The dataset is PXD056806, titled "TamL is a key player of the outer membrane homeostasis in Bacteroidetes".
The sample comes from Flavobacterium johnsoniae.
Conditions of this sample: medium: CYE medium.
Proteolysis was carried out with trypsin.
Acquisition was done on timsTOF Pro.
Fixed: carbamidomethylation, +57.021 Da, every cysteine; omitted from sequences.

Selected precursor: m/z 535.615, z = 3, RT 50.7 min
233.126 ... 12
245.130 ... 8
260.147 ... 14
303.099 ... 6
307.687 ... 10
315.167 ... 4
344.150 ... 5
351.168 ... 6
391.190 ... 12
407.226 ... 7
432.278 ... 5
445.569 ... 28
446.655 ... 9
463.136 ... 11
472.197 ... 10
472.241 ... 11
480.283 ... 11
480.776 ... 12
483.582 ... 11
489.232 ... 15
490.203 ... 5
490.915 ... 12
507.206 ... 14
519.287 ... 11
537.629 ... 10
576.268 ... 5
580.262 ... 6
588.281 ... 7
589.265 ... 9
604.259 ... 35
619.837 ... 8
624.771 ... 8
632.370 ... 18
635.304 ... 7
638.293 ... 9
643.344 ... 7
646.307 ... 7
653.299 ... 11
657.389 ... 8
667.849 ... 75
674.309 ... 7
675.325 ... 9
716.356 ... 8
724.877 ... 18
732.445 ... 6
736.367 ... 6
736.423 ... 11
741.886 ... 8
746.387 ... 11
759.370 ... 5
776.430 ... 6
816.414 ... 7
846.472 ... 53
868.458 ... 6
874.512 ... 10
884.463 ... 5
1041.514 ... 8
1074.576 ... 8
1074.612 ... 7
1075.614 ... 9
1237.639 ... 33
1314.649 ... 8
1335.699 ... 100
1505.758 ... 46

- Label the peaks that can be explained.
  667.849 -> y(11)++ | 846.472 -> y(7) | 1505.758 -> y(13) | 604.259 -> PYDLD internal | 1237.639 -> y(10) | 445.569 -> y(11)+++ | 724.877 -> y(12)++ | 632.370 -> y(5) | 489.232 -> PYDL internal | 507.206 -> YDLD internal | 260.147 -> y(4)++ | 391.190 -> y(3) | 519.287 -> y(4) | 480.283 -> y(8)++ | 483.582 -> y(12)+++ | 307.687 -> y(5)-H2O++ | 1074.576 -> y(9) | 716.356 -> y(12)-NH3++ | 351.168 -> b(4)-NH3 | 759.370 -> b(7)

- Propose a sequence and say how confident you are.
  VGNPYDLDVIKSER, probability 99%